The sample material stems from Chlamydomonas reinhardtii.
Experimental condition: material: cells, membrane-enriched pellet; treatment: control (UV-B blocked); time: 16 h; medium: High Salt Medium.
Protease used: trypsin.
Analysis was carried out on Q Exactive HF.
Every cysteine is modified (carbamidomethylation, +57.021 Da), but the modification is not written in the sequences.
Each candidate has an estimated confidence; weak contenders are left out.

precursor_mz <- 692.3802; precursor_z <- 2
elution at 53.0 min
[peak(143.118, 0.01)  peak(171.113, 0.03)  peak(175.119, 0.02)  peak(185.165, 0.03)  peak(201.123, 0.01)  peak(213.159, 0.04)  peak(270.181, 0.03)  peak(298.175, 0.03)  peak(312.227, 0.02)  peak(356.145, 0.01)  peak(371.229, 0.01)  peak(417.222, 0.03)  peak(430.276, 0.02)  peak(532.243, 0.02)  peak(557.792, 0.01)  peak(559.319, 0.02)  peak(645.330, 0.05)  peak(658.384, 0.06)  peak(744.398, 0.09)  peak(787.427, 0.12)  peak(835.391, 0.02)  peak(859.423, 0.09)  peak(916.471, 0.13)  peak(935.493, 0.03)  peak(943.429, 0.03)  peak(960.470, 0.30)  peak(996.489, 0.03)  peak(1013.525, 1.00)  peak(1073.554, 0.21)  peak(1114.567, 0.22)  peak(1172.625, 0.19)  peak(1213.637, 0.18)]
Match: AVVTPEEVEALAR (confident, 99%)
Elemental formula: C60H102N16O21 | Monoisotopic mass: 1382.7405 Da | Mass error: +3.8 ppm | Matched intensity: 63% | Taxon: Chlamydomonas reinhardtii | Precursor neutral mass: 1382.746 Da
Interpreted peaks:
| m/z | ion |
|---|---|
| 1013.525 | y9 |
| 1114.567 | y10 |
| 1213.637 | y11 |
| 916.471 | y8 |
| 787.427 | y7 |
| 658.384 | y6 |
| 171.113 | b2 |
| 270.181 | b3 |
| 996.489 | y9-17 |
| 298.175 | int. VTP |
| 430.276 | y4 |
| 559.319 | y5 |
| 175.119 | y1 |
| 201.123 | int. VT |
| 557.792 | y10^2+ |
| 371.229 | b4 |
| 143.118 | a2 |
| 356.145 | int. PEE |
Likely interfering peptide: LVVITDVIDQNR, 2+, precursor 692.89. Ions: b2 213.159, b3 312.227, y3 417.222, y4 532.243, y5 645.330, y6 744.398, y7 859.423, y8 960.470, y9 1073.554, y10 1172.625